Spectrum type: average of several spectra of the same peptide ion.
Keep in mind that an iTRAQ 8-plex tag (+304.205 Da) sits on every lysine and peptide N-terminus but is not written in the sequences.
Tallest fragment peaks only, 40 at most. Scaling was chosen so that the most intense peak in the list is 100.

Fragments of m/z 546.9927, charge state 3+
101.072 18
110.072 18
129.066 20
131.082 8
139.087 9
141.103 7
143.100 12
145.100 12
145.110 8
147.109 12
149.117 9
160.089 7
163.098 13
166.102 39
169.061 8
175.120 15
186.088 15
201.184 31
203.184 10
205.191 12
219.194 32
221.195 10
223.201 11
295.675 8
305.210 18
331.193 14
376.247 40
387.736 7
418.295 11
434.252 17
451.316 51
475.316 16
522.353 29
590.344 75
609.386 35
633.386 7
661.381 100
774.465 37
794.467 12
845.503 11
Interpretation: AVDALAGQSAK
Est. probability: 99%
PTMs: only the fixed ones | Theoretical neutral mass: 1637.9562 Da | Share of listed intensity explained: 59% | Backbone bonds with an ion: 9 of 10 | Organism: Escherichia coli | Order not shown by the fragments: G7-Q8
Marked peaks: imm. Q 101.072, int(AG) 129.066, int(GQ) 186.088, cleaved tag 305.210, b1 376.247, y1 451.316, b2 475.316, y2 522.353, b3 590.344, y3 609.386, a4 633.386, b4 661.381, b5 774.465, y5 794.467, b6 845.503

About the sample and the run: The sample comes from Escherichia coli. The method of fragmentation was HCD.